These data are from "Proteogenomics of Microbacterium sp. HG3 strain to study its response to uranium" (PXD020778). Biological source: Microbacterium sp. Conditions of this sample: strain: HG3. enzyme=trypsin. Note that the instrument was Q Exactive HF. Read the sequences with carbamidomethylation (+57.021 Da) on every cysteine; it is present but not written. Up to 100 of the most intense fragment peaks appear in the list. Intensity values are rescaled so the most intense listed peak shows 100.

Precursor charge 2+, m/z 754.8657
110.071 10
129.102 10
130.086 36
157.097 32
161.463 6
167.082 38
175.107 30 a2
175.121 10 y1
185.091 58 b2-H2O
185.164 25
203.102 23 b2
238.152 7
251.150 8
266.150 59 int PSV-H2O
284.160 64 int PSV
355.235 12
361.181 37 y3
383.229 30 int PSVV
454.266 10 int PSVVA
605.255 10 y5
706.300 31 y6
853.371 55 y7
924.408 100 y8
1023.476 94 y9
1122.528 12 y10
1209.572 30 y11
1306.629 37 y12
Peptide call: TTPSVVAFTEDGER
Posterior probability: 99%
Molecular formula: C64H101N17O25
Theoretical neutral mass: 1507.7155 Da
Mass error: +0.9 ppm
Intensity explained: 79%
Cleavages seen: 10 of 13
Measured neutral mass: 1507.717 Da
Residues whose order the peaks leave open: E10-D11, G12-E13